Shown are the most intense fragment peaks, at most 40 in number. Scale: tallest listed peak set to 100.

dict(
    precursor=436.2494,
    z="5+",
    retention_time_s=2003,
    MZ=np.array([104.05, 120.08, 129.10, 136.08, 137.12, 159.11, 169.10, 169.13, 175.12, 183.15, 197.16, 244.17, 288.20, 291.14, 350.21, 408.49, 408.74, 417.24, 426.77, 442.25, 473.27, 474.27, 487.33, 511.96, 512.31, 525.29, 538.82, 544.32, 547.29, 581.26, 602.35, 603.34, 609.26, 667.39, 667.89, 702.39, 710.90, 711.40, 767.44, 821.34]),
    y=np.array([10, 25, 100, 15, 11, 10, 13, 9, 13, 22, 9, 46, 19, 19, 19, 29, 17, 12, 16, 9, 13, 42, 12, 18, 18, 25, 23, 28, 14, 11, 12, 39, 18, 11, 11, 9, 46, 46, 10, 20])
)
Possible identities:
1. KIMSSPLSKELRQKYNVR, probability 90%
Molecular formula: C95H165N29O27S
Calculated monoisotopic mass: 2176.2150 Da
Error: -2.0 ppm
Bond coverage: 7 of 17
Order not shown by the fragments: K1-S5, L11-V17
Annotated peaks:
imm M	104.05
imm Y	136.08
y(1)	175.12
b(4)-H2O	442.25
y(11)+++	474.27
y(12)+++	511.96
y(8)++	538.82
y(13)+++	544.32
b(5)	547.29
y(9)++	603.34
y(10)++	667.39
y(10)++ 13C	667.89
y(11)-NH3++	702.39
y(11)++	710.90
y(11)++ 13C	711.40
y(12)++	767.44

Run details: The sample was obtained from Homo sapiens. Sample conditions: material: cell lysate; method: SILAC, Q Exactive; silac pair: MCF-10A vs MCF-7. Protease: trypsin. Frag. method: HCD.